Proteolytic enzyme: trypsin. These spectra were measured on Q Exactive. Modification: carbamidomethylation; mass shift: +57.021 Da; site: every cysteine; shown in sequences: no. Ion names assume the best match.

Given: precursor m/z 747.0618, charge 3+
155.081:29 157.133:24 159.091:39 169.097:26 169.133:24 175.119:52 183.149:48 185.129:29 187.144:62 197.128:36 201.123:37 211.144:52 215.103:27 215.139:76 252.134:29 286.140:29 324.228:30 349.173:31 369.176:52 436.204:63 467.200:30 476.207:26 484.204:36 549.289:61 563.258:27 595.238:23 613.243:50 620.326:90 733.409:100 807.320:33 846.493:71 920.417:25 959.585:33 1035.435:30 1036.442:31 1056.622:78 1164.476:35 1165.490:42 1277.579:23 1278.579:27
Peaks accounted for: 175.119 = y1, 1056.622 = y10
Matches:
1. AQLAVAGAASDPMAAAIKQIADR (prob. 60%)
2. AGEHGRGFAVVADEVRTLAQR (prob. 10%)
The evidence is split between these peptides.